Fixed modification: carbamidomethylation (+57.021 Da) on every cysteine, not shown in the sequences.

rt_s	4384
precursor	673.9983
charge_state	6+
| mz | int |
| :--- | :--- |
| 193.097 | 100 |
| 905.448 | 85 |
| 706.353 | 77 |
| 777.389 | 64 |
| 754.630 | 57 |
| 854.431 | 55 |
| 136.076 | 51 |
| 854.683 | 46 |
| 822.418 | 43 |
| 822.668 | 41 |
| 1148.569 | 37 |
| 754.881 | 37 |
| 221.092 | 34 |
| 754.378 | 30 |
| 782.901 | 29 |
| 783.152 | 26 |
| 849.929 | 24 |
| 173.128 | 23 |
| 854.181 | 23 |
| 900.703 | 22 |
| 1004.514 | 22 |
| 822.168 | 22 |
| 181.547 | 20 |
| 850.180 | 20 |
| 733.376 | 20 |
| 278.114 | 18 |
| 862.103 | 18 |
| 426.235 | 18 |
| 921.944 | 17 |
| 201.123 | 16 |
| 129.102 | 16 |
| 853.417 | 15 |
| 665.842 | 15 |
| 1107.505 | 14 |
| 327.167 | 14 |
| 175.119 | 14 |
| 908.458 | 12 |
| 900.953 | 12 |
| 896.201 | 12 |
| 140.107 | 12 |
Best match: GYGYGQGAGTLSTDKGESLGIK[+56.0262]HEEAPGHRPTTNPNASK
Probability: 15%
Alternative assignments: GYGYGQGAGTLSTDK[+56.0262]GESLGIKHEEAPGHRPTTNPNASK - 15%
The site of the modification is ambiguous.
What each peak is (top candidate): 129.102 -> y1-H2O, 136.076 -> imm Y, 193.097 -> a2, 221.092 -> b2, 278.114 -> b3, 853.417 -> y16^2+, 921.944 -> b19^2+

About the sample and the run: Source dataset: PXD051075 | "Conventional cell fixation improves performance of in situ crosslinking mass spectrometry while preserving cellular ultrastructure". Organisms in this study: Escherichia coli and Homo sapiens. Conditions of this sample: strain: A549; material: cells; treatment: 4% formaldehyde fixation; dose: 1 mM labeling reagent; time: 30 min labeling; medium: Ham's F-12K with 10% FBS. Enzymatic digestion was performed using trypsin. These are HCD spectra acquired on Orbitrap Eclipse.